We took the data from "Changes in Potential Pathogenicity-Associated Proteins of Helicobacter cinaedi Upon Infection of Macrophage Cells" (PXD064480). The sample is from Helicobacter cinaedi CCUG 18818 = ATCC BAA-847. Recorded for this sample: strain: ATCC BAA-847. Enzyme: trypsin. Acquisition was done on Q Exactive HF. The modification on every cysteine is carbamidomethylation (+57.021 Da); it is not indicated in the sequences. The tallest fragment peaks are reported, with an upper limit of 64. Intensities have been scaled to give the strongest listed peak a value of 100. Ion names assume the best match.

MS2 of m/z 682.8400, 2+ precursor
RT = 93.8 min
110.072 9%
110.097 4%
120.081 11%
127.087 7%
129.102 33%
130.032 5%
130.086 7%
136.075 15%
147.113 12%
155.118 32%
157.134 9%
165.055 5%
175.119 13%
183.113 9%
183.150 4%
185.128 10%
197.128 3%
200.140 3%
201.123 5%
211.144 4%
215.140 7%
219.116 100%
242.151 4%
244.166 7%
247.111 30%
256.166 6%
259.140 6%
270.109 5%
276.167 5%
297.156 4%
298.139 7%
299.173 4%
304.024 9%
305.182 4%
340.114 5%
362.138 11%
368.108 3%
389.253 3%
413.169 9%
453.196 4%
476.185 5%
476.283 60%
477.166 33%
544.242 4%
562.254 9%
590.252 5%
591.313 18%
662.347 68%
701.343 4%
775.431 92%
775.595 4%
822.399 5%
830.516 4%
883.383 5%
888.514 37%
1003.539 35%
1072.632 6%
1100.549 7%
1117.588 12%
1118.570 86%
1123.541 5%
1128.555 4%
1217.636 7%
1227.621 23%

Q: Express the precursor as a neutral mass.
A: The value is 1363.665 Da, the product of (m/z − 1.00728) and 2.

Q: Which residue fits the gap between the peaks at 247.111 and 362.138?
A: The gap is 115.027, which matches asparagine (N) with deamidation, residue mass 115.027.

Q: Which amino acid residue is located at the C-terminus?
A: R, arginine.

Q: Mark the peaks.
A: 175.119 y1 +R | 276.167 y2 +T | 389.253 y3 +L | 476.283 y4 +S | 591.313 y5 +D | 662.347 y6 +A | 775.431 y7 +I | 888.514 y8 +I | 1003.539 y9 +D | 1118.570 y10 +N[Deamidated] | 1217.636 y11 +V | 247.111 b2 +M[Oxidation]V | 362.138 b3 +N[Deamidated] | 477.166 b4 +D | 590.252 b5 +I | 259.140 y2-NH3 | 183.113 b2-CH4SO | 298.139 b3-CH4SO | 413.169 b4-CH4SO | 219.116 a2 | 562.254 a5 | 157.134 internal IA-CO | 185.128 internal IA | 197.128 internal LT-H2O | 201.123 internal SL | 215.140 internal LT

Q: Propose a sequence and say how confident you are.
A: M[Oxidation]VN[Deamidated]DIIADSLTR (prob. 99%)

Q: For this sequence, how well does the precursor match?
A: Calculated m/z 682.8399 implies an error of +0.1 ppm.

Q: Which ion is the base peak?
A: The ion at m/z 219.116 is a2, corresponding to the first 2 residues (MV), charge 1+, minus CO.

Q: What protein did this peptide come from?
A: Small ribosomal subunit protein uS8 (rpsH, A0AAI8MI02), residues 1 to 12.

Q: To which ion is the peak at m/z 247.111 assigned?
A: m/z 247.111, ion b2, the first 2 residues (MV), charge 1+.